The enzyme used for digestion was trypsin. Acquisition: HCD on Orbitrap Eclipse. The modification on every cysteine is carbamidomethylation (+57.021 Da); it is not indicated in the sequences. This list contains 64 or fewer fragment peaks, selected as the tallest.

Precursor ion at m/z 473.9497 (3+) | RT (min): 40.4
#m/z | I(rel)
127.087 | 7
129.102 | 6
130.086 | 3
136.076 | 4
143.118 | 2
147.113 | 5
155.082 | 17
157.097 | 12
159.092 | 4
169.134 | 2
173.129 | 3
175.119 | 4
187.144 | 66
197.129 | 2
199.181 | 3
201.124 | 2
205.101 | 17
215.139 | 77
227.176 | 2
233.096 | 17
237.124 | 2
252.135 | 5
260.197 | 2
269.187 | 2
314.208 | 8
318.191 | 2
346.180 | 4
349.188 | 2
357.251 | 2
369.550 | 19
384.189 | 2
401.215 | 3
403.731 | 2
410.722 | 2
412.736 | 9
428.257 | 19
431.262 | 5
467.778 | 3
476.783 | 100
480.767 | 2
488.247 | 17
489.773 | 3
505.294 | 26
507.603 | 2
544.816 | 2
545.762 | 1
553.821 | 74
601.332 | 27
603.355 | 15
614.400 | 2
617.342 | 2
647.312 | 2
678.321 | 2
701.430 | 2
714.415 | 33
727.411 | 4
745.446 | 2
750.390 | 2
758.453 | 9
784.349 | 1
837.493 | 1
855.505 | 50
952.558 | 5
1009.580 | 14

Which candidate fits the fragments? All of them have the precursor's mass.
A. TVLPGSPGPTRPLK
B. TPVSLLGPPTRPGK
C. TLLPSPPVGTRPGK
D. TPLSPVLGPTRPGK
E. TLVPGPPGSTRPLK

E
Match counts for b and y ions: 11 for A, 1 for B, 4 for C, 1 for D and 16 for E.

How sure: high
Peak labels:
127.087: internal-PG-CO
129.102: y1-H2O
130.086: y1-NH3
147.113: y1
155.082: internal-PG
187.144: a2
197.129: b2-H2O
215.139: b2
252.135: internal-PGP
260.197: y2
314.208: b3
349.188: internal-PGPP
357.251: y3
369.550: y11+++
428.257: y8++
467.778: y9-H2O++
476.783: y9++
505.294: y10++
544.816: y11-H2O++
553.821: y11++
603.355: y12++
614.400: y5
701.430: y6
758.453: y7
837.493: y8-H2O
855.505: y8
952.558: y9
1009.580: y10
Further peaks fit a co-eluting peptide: TMIISPER/2 at m/z 473.76, with y1 175.119, b2 233.096, b3 346.180, y3 401.215, y4 488.247, y5 601.332, y6 714.415